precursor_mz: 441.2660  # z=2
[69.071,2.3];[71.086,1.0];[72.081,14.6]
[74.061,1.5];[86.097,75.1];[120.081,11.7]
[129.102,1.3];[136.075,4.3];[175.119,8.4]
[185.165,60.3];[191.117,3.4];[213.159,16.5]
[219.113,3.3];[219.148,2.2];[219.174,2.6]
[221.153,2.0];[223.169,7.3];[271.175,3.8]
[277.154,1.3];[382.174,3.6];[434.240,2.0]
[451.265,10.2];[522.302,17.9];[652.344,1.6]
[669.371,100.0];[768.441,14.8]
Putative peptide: IVFAYLR
Match probability: 99%
Alternative assignments: none
Modified residues: none | Calculated monoisotopic mass: 880.5171 Da | Backbone bonds with an ion: 5 of 6 | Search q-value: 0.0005 | Protein match: Large ribosomal subunit protein bL17 (rplQ, A5FN14) | Taxon: Flavobacterium johnsoniae | Measured neutral mass: 880.517 Da | Residues the ladder does not order: Y5-L6
Peak annotations: 175.12 y1, 451.27 y3, 522.30 y4, 669.37 y5, 768.44 y6, 213.16 b2, 271.18 y2-17, 434.24 y3-17, 652.34 y5-17, 185.17 a2, 191.12 internal FA-28, 219.11 internal FA, 277.15 internal YL, 382.17 internal FAY, 72.08 V immonium, 86.10 L/I immonium, 120.08 F immonium, 136.08 Y immonium

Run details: The sample was prepared from Flavobacterium johnsoniae. The sample: strain: CJ1827 (streptomycin-resistant derivative of ATCC 17061); material: cell lysate; medium: Casitone Yeast Extract (CYE); extract: anti-GFP co-immunoprecipitation after DSSO cross-linking. Proteins were digested with trypsin. Run on Q Exactive Plus. The software merged each recognised isotope cluster into one peak at charge 1.